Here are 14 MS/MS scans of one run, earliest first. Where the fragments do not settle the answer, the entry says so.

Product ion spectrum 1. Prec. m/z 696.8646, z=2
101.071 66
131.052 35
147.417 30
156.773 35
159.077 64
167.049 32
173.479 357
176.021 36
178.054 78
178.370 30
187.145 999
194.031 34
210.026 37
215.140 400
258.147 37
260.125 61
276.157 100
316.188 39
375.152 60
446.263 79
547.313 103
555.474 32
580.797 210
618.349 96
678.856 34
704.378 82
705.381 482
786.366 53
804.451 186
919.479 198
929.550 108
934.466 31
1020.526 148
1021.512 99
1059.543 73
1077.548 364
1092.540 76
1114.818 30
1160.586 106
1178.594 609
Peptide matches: {"TLTGTDVSATAVEK": 0.99}
Molecular formula: C58H101N15O24 | Cleavages seen: 10 of 13
Marked peaks: 159.08 = internal-TG; 187.15 = a2; 215.14 = b2; 258.15 = y2-H2O; 260.13 = internal-TGT; 276.16 = y2; 316.19 = b3; 375.15 = internal-TGTD; 446.26 = y4; 547.31 = y5; 580.80 = y12-H2O^2+; 618.35 = y6; 705.38 = y7; 804.45 = y8; 919.48 = y9; 1020.53 = y10; 1059.54 = y11-H2O; 1077.55 = y11; 1160.59 = y12-H2O; 1178.59 = y12
Apparently also in the isolation window: ATQASETPEGFVR [z=2] - 704.38 = y6; 786.37 = b8; 934.47 = y8; 1092.54 = y10

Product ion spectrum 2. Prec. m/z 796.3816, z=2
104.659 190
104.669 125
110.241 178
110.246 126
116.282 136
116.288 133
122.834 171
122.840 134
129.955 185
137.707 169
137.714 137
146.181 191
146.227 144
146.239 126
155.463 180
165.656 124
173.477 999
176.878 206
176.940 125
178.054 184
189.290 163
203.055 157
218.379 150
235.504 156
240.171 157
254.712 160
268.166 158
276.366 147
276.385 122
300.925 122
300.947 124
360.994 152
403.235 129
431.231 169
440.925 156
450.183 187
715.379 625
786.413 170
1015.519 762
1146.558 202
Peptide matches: {"ATC[Carbamidomethyl]LMTQAPDAVSAR": 0.90}
Molecular formula: C64H110N20O23S2 | Cleavages seen: 4 of 14
Marked peaks: 715.38 = y7; 786.41 = y8; 1015.52 = y10; 1146.56 = y11

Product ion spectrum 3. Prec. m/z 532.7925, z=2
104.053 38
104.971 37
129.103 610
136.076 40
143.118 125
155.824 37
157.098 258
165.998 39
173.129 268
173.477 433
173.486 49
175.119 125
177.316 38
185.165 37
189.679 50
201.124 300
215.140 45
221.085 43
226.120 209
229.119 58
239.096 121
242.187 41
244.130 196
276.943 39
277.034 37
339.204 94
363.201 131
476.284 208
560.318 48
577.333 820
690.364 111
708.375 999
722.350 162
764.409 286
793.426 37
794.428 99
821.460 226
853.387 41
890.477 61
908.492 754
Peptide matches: {"GVSLMTISTR": 0.99}
Molecular formula: C44H81N13O15S | Cleavages seen: 7 of 9
Marked peaks: 104.05 = imm(M); 129.10 = a2; 157.10 = b2; 173.13 = internal-SL-CO; 175.12 = y1; 201.12 = internal-SL; 215.14 = internal-TI; 226.12 = b3-H2O; 244.13 = b3; 339.20 = b4-H2O; 363.20 = y3; 476.28 = y4; 577.33 = y5; 690.36 = y6-H2O; 708.38 = y6; 821.46 = y7; 890.48 = b9; 908.49 = y8

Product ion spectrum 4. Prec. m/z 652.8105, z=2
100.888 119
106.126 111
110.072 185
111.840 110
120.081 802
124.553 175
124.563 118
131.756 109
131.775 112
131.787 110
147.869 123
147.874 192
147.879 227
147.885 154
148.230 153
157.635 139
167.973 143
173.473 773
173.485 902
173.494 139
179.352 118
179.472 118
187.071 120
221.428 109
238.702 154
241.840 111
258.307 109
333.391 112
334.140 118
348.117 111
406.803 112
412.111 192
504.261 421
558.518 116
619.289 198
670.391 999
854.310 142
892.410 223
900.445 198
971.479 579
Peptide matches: {"DAFADDPEGLVR": 0.90}
Molecular formula: C56H85N15O21 | Cleavages seen: 4 of 11
Marked peaks: 120.08 = imm(F); 187.07 = b2; 334.14 = b3; 670.39 = y6; 900.45 = y8; 971.48 = y9

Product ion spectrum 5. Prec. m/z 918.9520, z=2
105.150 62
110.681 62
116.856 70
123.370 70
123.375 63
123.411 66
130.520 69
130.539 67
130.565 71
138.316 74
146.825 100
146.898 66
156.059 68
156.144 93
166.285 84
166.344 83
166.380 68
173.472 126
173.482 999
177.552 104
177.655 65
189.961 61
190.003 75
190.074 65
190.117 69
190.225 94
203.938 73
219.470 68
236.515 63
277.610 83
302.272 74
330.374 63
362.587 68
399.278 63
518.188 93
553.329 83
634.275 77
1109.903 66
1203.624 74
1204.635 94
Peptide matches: {"NAGYEVIEASDGKDALGK": 0.60}
Marked peaks: 518.19 = b5-NH3; 634.28 = b6; 1203.62 = y12; 1204.64 = y12 13C

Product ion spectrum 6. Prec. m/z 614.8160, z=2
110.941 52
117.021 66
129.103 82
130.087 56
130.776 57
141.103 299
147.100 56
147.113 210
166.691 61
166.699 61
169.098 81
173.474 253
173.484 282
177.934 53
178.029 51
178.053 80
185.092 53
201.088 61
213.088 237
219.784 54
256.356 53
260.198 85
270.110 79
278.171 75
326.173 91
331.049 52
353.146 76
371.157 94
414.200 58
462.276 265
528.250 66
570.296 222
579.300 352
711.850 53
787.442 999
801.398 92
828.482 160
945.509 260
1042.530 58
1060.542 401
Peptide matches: {"APDGTPLDAMIK": 0.99}
Molecular formula: C53H89N13O18S | Cleavages seen: 7 of 11
Marked peaks: 129.10 = y1-H2O; 130.09 = y1-NH3; 141.10 = a2; 147.11 = y1; 169.10 = b2; 185.09 = internal-PD-CO; 213.09 = internal-PD; 260.20 = y2; 270.11 = internal-PDG; 326.17 = internal-PLD; 371.16 = internal-PDGT; 462.28 = y4; 528.25 = internal-PLDAM; 570.30 = y11-H2O^2+; 579.30 = y11^2+; 787.44 = y7; 945.51 = y9; 1042.53 = y10-H2O; 1060.54 = y10

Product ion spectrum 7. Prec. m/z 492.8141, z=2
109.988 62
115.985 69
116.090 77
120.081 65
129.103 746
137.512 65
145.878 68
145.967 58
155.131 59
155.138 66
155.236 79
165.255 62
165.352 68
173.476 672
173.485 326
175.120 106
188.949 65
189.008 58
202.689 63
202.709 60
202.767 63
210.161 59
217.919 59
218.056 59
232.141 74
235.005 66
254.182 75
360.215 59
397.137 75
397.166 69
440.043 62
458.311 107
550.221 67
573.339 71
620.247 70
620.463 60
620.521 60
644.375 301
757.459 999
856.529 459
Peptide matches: {"KVLADLAVR": 0.99}
Molecular formula: C44H81N13O12 | Cleavages seen: 6 of 8
Marked peaks: 175.12 = y1; 210.16 = b2-H2O; 458.31 = y4; 573.34 = y5; 644.38 = y6; 757.46 = y7; 856.53 = y8

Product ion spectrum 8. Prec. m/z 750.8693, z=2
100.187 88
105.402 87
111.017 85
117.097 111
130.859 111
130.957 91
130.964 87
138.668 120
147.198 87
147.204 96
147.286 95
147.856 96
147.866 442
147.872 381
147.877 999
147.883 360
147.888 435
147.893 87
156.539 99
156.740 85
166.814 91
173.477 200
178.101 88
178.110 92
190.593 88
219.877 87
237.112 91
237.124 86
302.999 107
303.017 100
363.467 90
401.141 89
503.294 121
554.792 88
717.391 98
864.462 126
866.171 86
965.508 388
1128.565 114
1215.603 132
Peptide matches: {"DGLSYTFVDTAGVR": 0.90}
Molecular formula: C66H101N17O23 | Cleavages seen: 6 of 13
Marked peaks: 503.29 = y5; 717.39 = y7; 864.46 = y8; 965.51 = y9; 1128.57 = y10; 1215.60 = y11

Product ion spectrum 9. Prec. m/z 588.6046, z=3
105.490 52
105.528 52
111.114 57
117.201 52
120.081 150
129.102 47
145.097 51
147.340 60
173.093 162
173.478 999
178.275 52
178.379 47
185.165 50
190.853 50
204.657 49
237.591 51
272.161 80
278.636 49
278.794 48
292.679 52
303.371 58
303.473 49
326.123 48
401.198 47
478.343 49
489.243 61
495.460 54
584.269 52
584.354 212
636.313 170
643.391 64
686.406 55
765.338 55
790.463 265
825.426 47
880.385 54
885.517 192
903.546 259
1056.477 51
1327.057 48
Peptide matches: {"ALEHGFTQDEFENAR": 0.90}
Molecular formula: C76H110N22O27 | Cleavages seen: 4 of 14
Marked peaks: 120.08 = imm(F); 489.24 = y4; 636.31 = y5; 765.34 = y6; 880.39 = y7

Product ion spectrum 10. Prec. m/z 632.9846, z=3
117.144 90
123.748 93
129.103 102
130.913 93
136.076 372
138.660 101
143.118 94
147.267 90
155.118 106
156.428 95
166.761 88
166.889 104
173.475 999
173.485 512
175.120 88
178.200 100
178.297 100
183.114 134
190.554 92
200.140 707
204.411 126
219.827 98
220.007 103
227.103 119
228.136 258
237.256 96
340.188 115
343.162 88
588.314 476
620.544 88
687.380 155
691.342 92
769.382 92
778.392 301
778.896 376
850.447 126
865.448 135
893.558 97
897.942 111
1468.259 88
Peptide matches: {"VEMSETGTVLYVGDGIAR": 0.90}
Molecular formula: C81H133N21O29S | Cleavages seen: 4 of 17
Marked peaks: 136.08 = imm(Y); 175.12 = y1; 588.31 = y6; 687.38 = y7; 850.45 = y8

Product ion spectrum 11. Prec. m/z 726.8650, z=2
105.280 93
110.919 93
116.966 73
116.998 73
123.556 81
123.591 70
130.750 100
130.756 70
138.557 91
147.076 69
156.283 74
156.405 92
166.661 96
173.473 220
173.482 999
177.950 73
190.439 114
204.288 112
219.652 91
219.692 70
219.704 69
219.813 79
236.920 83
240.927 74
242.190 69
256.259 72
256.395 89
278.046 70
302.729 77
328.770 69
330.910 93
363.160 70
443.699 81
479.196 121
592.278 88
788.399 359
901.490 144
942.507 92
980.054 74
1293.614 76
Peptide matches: {"YAM[Oxidation]GLLPVIGC[Carbamidomethyl]DK": 0.90}
Molecular formula: C64H105N15O19S2 | Cleavages seen: 4 of 12
Marked peaks: 479.20 = y4; 592.28 = y5; 788.40 = y7; 901.49 = y8

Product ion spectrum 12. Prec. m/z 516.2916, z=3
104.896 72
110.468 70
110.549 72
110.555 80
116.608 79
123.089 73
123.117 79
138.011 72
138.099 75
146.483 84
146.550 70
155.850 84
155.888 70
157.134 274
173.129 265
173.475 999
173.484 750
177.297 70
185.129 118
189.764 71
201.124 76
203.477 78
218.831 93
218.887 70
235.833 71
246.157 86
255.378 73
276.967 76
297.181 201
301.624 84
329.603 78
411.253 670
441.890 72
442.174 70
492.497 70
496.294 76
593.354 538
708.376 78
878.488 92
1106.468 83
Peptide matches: {"ALIEELGLDPHLAR": 0.90}
Molecular formula: C69H115N19O21 | Cleavages seen: 5 of 13
Marked peaks: 157.13 = a2; 185.13 = b2; 246.16 = y2; 297.18 = y5^2+; 593.35 = y5; 708.38 = y6; 878.49 = y8

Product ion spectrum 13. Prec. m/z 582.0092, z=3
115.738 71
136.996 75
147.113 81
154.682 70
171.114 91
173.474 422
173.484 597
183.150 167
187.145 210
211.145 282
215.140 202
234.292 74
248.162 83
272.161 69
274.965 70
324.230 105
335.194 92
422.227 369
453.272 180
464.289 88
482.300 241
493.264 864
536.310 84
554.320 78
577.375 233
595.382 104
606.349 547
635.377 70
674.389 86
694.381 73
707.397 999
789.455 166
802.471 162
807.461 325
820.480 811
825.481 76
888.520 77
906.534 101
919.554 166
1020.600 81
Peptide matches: {"LGTPLIETVLTIASSTK": 0.99}
Molecular formula: C78H138N18O26 | Cleavages seen: 14 of 16
Marked peaks: 147.11 = y1; 171.11 = b2; 183.15 = internal-PL-CO; 187.15 = internal-LT-CO; 211.15 = internal-PL; 215.14 = internal-LT; 248.16 = y2; 272.16 = b3; 324.23 = internal-PLI; 335.19 = y3; 422.23 = y4; 453.27 = internal-PLIE; 464.29 = b5-H2O; 482.30 = b5; 493.26 = y5; 554.32 = internal-PLIET; 577.38 = b6-H2O; 595.38 = b6; 606.35 = y6; 707.40 = y7; 802.47 = y8-H2O; 807.46 = b8-H2O; 820.48 = y8; 825.48 = b8; 906.53 = b9-H2O; 919.55 = y9; 1020.60 = y10

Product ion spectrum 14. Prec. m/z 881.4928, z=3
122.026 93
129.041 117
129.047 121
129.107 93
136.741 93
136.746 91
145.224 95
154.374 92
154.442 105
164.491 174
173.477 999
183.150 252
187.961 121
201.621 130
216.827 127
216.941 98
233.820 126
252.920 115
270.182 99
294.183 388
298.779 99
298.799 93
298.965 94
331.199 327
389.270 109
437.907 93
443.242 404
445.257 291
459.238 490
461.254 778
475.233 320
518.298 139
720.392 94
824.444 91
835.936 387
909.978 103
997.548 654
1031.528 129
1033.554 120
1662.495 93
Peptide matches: {"[Gln->pyro-Glu]-QLPITLPILPIASEKKDEAEAAPSK": 0.60}
Marked peaks: 201.62 = y4^2+; 294.18 = a3; 331.20 = y3; 518.30 = b5-H2O; 835.94 = y16^2+; 997.55 = y19^2+

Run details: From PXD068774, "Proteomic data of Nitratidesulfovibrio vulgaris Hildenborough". Origin (species): Nitratidesulfovibrio vulgaris str. Hildenborough. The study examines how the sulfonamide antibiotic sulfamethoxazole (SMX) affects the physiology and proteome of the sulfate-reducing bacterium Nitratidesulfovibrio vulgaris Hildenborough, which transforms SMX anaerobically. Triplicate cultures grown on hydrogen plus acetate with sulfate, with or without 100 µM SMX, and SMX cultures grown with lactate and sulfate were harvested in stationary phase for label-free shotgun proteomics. Enzyme: trypsin. Run on Orbitrap Fusion, fragmented with HCD.